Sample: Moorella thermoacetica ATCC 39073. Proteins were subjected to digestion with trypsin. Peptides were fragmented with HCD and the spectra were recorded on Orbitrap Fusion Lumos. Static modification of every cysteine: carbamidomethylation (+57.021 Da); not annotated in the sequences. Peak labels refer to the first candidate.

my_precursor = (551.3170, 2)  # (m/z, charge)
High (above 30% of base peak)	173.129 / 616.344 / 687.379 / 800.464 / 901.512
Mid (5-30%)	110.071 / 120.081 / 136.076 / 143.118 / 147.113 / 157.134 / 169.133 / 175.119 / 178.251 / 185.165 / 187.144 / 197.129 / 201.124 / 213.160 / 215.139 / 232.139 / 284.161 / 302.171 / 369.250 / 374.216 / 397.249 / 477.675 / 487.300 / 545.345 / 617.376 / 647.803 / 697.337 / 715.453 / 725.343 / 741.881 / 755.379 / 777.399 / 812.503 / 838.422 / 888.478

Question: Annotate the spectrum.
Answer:
m/z 175.119: y1
m/z 232.139: y2
m/z 374.216: y4
m/z 487.300: y5
m/z 616.344: y6
m/z 687.379: y7
m/z 800.464: y8
m/z 901.512: y9
m/z 201.124: b2
m/z 302.171: b3
m/z 284.161: b3-H2O
m/z 397.249: b4-H2O
m/z 173.129: a2
m/z 187.144: int. LT-CO
m/z 197.129: int. LT-H2O
m/z 215.139: int. LT

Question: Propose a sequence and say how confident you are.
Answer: SLTLAELAAGR (high)